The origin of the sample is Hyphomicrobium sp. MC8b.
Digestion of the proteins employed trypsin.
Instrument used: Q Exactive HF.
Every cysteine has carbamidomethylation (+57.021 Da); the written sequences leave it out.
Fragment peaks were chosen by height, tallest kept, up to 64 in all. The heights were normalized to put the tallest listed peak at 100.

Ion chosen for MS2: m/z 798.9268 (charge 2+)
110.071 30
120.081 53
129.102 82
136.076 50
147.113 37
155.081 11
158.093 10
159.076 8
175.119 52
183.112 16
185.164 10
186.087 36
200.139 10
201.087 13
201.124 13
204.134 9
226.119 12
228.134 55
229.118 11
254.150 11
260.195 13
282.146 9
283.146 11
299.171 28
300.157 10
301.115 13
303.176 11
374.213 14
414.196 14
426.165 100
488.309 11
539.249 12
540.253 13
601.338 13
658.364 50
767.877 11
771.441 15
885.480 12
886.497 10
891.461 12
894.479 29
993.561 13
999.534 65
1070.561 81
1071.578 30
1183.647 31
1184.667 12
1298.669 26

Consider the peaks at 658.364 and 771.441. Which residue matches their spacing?
Measured gap 113.077 versus residue mass 113.084: a match to leucine or isoleucine (L/I).

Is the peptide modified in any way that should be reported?
None.

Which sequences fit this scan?
INADLANNLGNLAQR (0.99)

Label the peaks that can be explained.
y1 175.119; y2 303.176; y3 374.213; y5 601.338; y6 658.364; y7 771.441; y8 885.480; y9 999.534; y10 1070.561; y11 1183.647; y12 1298.669; b2 228.134; b3 299.171; b4 414.196; y1-17 158.093; b3-17 282.146; a2 200.139; NA internal 186.087; DL-28 internal 201.124; DL internal 229.118; NAD internal 301.115